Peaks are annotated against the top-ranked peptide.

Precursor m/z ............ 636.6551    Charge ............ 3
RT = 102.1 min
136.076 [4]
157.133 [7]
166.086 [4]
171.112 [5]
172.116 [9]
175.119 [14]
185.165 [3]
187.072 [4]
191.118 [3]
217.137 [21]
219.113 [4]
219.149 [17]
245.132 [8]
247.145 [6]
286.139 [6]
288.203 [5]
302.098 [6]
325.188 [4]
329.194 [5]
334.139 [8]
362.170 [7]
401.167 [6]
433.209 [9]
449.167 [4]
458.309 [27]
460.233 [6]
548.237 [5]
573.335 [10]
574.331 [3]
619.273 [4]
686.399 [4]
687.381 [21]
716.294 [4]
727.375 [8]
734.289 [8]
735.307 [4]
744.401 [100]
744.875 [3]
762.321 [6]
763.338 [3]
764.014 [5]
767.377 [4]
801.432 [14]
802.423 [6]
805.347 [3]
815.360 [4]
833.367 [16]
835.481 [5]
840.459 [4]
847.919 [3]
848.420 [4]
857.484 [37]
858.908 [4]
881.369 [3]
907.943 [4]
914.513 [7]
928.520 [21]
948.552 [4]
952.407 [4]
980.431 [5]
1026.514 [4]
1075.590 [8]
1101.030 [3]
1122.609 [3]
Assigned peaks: 171.112 -> internal AV, 175.119 -> y1, 187.072 -> internal DA, 191.118 -> internal AF-28, 219.113 -> internal AF, 219.149 -> a2, 247.145 -> b2, 286.139 -> internal DAV, 288.203 -> y2, 302.098 -> internal DDA, 334.139 -> internal FDA, 362.170 -> b3, 401.167 -> internal DAVD, 433.209 -> b4, 449.167 -> internal DDAF, 458.309 -> y4, 573.335 -> y5, 687.381 -> y6, 727.375 -> y7-17, 744.401 -> y7, 815.360 -> b8-18, 833.367 -> b8, 840.459 -> y8-17, 857.484 -> y8, 928.520 -> y9, 980.431 -> b9, 1075.590 -> y10
Top hit: VFDAVDDAFALGNDGLIR
Estimated confidence: 0.99
Intensity explained: 65%
Cleavages seen: 12 of 17
Measured neutral mass: 1906.943 Da
Order not shown by the fragments: V1-F2, V5-A8, G15-L16

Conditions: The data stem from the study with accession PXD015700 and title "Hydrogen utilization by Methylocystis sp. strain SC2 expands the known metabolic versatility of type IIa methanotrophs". Species of origin: Methylocystis hydrogenophila. Recorded for this sample: strain: SC2; material: cells. enzyme=trypsin. For these measurements the instrument was Q Exactive.